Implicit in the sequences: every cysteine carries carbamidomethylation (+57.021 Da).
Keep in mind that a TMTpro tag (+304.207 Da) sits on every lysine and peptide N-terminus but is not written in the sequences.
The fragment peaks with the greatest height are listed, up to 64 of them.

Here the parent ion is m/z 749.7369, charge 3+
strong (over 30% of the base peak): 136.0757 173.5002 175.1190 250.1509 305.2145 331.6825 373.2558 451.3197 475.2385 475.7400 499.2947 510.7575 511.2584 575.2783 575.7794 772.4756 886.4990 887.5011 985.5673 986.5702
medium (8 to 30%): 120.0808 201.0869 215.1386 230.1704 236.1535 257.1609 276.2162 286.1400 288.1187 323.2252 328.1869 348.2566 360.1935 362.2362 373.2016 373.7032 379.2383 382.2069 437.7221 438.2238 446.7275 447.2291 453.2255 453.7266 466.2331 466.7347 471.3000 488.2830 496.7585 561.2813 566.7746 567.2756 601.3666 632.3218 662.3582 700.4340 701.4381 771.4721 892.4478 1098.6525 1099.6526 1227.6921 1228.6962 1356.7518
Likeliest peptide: GHYTEGAELVDAVLDVVR
Est. probability: 99%
Lower-ranked matches: none close
Mods: only the fixed ones; Formula: C93[13C]7H160N24[15N]2O32; Calculated monoisotopic mass: 2246.1868 Da; Precursor error: +0.9 ppm; Intensity explained: 55%; From protein: Tubulin beta chain (Tubb4a, A6KQR9); Protein positions: 104-121; Measured neutral mass: 2246.189 Da
Ion assignments: 499.2947: b2 | 475.2385: b6^2+ | 373.2558: y3 | 136.0757: Y immonium | 511.2584: b7^2+ isotope | 575.2783: b8^2+ | 510.7575: b7^2+ | 886.4990: y8 | 175.1190: y1 | 305.2145: cleaved tag | 985.5673: y9 | 331.6825: b3^2+ | 250.1509: b2^2+ | 373.2016: b4-H2O^2+ | 771.4721: y7 | 382.2069: b4^2+ | 362.2362: b1 | 466.7347: b6-H2O^2+ isotope | 466.2331: b6-H2O^2+ | 471.3000: a2 | 662.3582: b3 | 601.3666: y5 | 446.7275: b5^2+ | 286.1400: internal VDA | 257.1609: y2-NH3 | 288.1187: internal TEG | 201.0869: internal AE | 437.7221: b5-H2O^2+ | 328.1869: internal LVD | 1098.6525: y10 | 700.4340: y6 | 488.2830: y4 | 1227.6921: y11 | 892.4478: b5

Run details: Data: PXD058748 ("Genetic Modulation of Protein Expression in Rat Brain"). The sample was obtained from Rattus norvegicus. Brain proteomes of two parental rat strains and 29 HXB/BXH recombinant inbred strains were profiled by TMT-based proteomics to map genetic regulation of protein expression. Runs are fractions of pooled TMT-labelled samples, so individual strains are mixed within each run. Recorded for this sample: material: whole brain. Cleaved with trypsin. Fragmentation: HCD; instrument: Orbitrap Fusion.